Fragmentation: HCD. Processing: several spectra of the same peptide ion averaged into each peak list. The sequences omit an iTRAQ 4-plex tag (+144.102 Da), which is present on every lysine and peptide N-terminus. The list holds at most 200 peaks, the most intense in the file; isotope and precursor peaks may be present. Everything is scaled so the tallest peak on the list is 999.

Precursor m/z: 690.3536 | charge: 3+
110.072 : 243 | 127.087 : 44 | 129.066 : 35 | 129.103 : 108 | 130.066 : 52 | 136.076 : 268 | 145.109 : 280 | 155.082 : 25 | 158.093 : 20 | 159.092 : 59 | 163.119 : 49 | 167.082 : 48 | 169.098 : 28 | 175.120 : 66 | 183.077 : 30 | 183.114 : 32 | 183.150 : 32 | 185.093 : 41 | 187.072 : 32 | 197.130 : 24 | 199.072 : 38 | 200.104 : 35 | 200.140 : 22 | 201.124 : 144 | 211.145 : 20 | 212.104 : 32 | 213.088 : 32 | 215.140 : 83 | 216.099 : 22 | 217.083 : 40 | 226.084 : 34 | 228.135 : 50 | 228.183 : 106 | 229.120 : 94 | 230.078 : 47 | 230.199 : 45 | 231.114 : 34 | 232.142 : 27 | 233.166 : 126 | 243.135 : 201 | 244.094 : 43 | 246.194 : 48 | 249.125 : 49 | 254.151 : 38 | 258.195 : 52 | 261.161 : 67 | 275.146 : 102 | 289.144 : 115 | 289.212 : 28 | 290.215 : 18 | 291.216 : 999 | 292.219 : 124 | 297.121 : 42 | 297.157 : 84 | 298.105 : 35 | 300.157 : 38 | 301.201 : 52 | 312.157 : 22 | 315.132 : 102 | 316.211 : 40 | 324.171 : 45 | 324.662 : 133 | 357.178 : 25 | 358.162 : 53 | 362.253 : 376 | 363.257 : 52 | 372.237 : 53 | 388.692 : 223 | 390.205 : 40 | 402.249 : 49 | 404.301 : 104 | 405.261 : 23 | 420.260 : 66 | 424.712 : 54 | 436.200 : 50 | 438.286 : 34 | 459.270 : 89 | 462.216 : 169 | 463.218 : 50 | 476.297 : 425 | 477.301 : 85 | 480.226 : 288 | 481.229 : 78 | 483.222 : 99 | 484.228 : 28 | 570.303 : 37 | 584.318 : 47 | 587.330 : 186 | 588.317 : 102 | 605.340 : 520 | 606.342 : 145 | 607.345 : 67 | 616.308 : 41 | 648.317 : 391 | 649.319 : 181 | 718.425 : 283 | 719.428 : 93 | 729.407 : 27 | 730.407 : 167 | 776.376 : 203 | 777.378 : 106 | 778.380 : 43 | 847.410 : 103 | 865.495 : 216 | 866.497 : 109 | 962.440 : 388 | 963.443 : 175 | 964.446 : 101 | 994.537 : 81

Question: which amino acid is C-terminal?
K, lysine.

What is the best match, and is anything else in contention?
SM[Oxidation]TPAQADLEFLENAK 99%

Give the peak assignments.
291.216 [y(1)]; 362.253 [y(2)]; 476.297 [y(3)]; 605.340 [y(4)]; 718.425 [y(5)]; 865.495 [y(6)]; 994.537 [y(7)]; 232.142 [b(1)]; 480.226 [b(3)]; 648.317 [b(5)]; 776.376 [b(6)]; 847.410 [b(7)]; 962.440 [b(8)]; 459.270 [y(3)-NH3]; 587.330 [y(4)-H2O]; 588.317 [y(4)-NH3]; 462.216 [b(3)-H2O]; 584.318 [b(5)-CH4SO]; 169.098 [internal-PA]; 187.072 [internal-AD]; 200.104 [internal-AQ]; 201.124 [internal-DL-CO]; 215.140 [internal-LE-CO]; 216.099 [internal-EN-CO]; 226.084 [internal-EN-H2O]; 229.120 [internal-DL]; 233.166 [internal-FL-CO]; 243.135 [internal-LE]; 244.094 [internal-EN]; 261.161 [internal-FL]; 297.157 [internal-PAQ]; 300.157 [internal-ADL]; 315.132 [internal-QAD]; 357.178 [internal-LEN]; 358.162 [internal-DLE]; 390.205 [internal-LEF]; 483.222 [internal-PAQAD]; 145.109 [intact tag]; 292.219 [y(1) iso1]; 363.257 [y(2) iso1]; 463.218 [b(3)-H2O iso1]; 477.301 [y(3) iso1]; 481.229 [b(3) iso1]; 484.228 [internal-PAQAD iso1]; 606.342 [y(4) iso1]; 607.345 [y(4) iso2]; 649.319 [b(5) iso1]; 719.428 [y(5) iso1]; 777.378 [b(6) iso1]; 778.380 [b(6) iso2]; 866.497 [y(6) iso1]; 963.443 [b(8) iso1]; 964.446 [b(8) iso2]

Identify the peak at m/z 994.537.
m/z 994.537 is identified as y(7), representing the last 7 residues (EFLENAK), charge 1+.